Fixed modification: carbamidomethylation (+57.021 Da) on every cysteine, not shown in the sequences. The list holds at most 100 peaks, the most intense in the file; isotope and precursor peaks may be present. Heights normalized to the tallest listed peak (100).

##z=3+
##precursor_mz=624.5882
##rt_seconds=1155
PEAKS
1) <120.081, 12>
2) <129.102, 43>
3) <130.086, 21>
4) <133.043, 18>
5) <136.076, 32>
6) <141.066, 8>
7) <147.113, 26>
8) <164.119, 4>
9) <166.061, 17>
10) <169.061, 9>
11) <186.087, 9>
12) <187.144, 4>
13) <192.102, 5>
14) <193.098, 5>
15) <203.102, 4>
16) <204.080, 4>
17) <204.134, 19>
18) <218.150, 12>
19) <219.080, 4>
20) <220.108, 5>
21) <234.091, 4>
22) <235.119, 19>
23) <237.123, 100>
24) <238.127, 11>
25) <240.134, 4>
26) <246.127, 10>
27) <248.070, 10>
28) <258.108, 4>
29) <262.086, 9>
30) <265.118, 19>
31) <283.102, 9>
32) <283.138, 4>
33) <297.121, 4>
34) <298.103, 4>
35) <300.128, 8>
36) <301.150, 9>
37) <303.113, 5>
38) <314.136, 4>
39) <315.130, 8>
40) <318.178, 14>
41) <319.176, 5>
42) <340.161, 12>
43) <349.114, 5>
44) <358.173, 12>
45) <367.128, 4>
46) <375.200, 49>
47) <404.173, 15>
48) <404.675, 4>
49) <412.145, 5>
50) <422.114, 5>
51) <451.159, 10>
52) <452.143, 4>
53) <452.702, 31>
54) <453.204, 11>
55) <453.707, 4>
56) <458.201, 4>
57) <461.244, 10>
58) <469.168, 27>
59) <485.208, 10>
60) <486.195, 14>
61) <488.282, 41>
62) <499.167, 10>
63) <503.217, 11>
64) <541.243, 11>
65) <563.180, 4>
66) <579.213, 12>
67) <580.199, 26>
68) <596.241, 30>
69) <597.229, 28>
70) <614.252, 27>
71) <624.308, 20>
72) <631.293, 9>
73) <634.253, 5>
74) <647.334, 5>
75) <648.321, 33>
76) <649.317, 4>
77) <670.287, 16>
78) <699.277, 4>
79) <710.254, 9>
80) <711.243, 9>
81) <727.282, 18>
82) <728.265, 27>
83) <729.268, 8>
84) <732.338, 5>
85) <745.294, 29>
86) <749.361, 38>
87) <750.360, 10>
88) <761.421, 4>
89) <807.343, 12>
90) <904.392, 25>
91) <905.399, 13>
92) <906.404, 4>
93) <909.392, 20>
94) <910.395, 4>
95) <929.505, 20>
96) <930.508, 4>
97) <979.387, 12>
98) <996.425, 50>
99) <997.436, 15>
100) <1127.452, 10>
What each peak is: 129.102 -> y1-H2O, 130.086 -> y1-NH3, 133.043 -> immonium C(cam), 147.113 -> y1, 169.061 -> b2-NH3, 186.087 -> b2, 204.134 -> y2, 219.080 -> internal-MS, 234.091 -> internal-CT-CO, 248.070 -> internal-SC, 262.086 -> internal-CT, 297.121 -> b3-H2O, 298.103 -> b3-NH3, 300.128 -> internal-NGQ, 301.150 -> y3-NH3, 315.130 -> b3, 318.178 -> y3, 358.173 -> y4-NH3, 375.200 -> y4, 412.145 -> b4-NH3, 422.114 -> internal-CTC, 458.201 -> a5, 469.168 -> b5-NH3, 486.195 -> b5, 488.282 -> y5, 596.241 -> b6-H2O, 597.229 -> b6-NH3, 614.252 -> b6, 631.293 -> y6-NH3, 727.282 -> b7-H2O, 728.265 -> b7-NH3, 729.268 -> b7-NH3+i, 732.338 -> y7-NH3, 745.294 -> b7, 749.361 -> y7, 750.360 -> y7+i, 909.392 -> y8, 910.395 -> y8+i, 996.425 -> y9, 997.436 -> y9+i
Likeliest peptide: QGENGQMMSCTCLGNGK
Confidence in the match: secure
Modifications: only the fixed ones
Calculated monoisotopic mass: 1870.7430 Da
Intensity explained: 50%
From protein: Fibronectin (FN1, P02751)
Residues: 2358-2374
Measured neutral mass: 1870.743 Da
Residues the ladder does not order: Q1-G2, N4-G5, T11-C12

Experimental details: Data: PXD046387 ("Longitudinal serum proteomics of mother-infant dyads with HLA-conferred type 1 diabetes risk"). The origin of the sample is Homo sapiens. The sample: material: serum; clinical group: HLA-conferred type 1 diabetes risk. Proteolysis: trypsin. Which instrument and fragmentation? Q Exactive HF and HCD.